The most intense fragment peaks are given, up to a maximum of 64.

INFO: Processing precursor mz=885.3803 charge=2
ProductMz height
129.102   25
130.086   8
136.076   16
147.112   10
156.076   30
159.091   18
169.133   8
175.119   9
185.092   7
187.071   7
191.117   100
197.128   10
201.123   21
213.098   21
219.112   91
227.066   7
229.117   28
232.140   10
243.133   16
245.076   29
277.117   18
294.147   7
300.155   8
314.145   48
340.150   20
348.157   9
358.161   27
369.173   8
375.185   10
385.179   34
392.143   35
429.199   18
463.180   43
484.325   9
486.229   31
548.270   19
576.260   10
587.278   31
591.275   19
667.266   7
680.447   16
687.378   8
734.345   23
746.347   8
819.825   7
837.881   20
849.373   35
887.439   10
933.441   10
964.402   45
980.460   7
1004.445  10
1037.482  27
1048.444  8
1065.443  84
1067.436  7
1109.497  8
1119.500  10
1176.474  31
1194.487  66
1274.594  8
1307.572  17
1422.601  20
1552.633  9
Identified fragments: 156.076 y_1 | 191.117 a_2 | 201.123 internal DL-CO | 213.098 y_2 | 219.112 b_2 | 227.066 internal ED-H2O | 229.117 internal DL | 243.133 internal LE | 245.076 internal ED | 277.117 internal FE | 314.145 y_3 | 340.150 internal EDL-H2O | 348.157 b_3 | 358.161 internal EDL | 375.185 internal TTAT | 385.179 y_4 | 392.143 internal FED | 463.180 b_4 | 486.229 y_5 | 548.270 a_5 | 576.260 b_5 | 587.278 y_6 | 734.345 y_7 | 849.373 y_8 | 964.402 y_9 | 1065.443 y_10 | 1176.474 y_11-H2O | 1194.487 y_11 | 1307.572 y_12 | 1422.601 y_13
Potential peptides:
1. AFEDLETDDFTTATGH (confidence 0.99)
Modifications: none | Elemental formula: C76H108N18O31 | Theoretical neutral mass: 1768.7428 Da | Precursor mass error: +1.8 ppm | Species: Homo sapiens

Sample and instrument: The origin of the sample is Homo sapiens. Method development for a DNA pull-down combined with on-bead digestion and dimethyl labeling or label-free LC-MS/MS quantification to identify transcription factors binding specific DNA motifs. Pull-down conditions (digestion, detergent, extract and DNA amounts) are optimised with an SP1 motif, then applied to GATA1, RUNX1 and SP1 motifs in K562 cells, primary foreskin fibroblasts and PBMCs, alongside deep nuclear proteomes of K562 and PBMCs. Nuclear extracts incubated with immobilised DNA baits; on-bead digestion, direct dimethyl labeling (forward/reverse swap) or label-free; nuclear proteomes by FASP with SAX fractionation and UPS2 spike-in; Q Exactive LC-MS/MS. Sample conditions: strain: K562; treatment: none (nuclear proteome); extract: nuclear extract, FASP digest; method: label-free, SAX fractionation; fraction: SAX pH 3. Fragmentation: HCD.